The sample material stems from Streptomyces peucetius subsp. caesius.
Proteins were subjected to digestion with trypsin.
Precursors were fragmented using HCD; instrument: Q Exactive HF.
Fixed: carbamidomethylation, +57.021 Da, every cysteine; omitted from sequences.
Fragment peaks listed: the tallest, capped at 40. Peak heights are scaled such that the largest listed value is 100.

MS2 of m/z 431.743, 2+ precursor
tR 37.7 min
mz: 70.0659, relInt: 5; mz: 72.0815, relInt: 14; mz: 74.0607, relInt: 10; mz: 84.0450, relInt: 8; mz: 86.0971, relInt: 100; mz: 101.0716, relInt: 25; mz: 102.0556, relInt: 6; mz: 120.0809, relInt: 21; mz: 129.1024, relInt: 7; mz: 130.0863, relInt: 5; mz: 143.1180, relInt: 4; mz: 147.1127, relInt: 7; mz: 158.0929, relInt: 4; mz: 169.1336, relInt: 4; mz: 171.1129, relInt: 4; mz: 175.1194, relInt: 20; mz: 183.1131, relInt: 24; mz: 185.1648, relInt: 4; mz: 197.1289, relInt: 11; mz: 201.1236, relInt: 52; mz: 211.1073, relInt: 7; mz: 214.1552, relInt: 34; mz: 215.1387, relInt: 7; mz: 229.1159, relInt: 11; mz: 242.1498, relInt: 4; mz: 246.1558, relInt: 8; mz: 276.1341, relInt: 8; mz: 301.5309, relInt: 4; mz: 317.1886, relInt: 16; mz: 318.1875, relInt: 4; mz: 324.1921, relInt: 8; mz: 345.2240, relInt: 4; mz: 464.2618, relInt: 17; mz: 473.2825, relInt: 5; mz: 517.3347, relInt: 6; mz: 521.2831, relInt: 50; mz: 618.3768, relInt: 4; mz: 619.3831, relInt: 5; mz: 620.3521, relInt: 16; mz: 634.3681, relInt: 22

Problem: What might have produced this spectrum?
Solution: EVLGFAAR [very high]

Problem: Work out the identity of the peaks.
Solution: y1 = 175.1194; y2 = 246.1558; y4 = 464.2618; y5 = 521.2831; y6 = 634.3681; b2 = 229.1159; y1-NH3 = 158.0929; b2-H2O = 211.1073; b3-H2O = 324.1921; a1 = 102.0556; a2 = 201.1236; internal-LG-CO = 143.1180; internal-LG = 171.1129; internal-GFA = 276.1341; imm. V = 72.0815; imm. E-H2O = 84.0450; imm. L/I = 86.0971; imm. F = 120.0809

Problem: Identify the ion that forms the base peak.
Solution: The identity of the m/z 86.0971 peak is imm. L/I: the immonium ion of leucine or isoleucine.

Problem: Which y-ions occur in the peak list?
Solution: y1, y2, y4, y5 and y6.

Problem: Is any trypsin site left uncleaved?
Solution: No.